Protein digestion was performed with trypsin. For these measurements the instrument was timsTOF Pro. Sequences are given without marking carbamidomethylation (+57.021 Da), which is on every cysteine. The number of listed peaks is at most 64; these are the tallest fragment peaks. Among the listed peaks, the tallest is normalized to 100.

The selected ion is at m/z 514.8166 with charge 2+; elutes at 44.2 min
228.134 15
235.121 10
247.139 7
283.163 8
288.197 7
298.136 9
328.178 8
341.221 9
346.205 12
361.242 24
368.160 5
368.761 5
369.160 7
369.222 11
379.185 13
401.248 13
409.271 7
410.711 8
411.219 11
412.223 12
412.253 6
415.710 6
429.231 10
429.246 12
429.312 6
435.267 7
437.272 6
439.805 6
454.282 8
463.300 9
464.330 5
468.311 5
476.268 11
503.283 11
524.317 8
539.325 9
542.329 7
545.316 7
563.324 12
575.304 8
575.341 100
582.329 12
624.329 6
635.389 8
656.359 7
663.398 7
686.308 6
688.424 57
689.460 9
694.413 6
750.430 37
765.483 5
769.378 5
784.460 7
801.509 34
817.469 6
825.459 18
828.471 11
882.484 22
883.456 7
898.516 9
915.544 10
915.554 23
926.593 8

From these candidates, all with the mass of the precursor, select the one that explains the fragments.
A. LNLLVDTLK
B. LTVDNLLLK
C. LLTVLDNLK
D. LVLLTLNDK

Select A (LNLLVDTLK). Matched b and y ion counts: 8 for A, 3 for B, 1 for C and 1 for D.

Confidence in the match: 99%
Fragment annotation:
575.341 → y5+
688.424 → y6+
801.509 → y7+
361.242 → y3+
915.554 → y8+
228.134 → b2+
476.268 → y4+
341.221 → b3+
898.516 → y8-NH3+
437.272 → b4-NH3+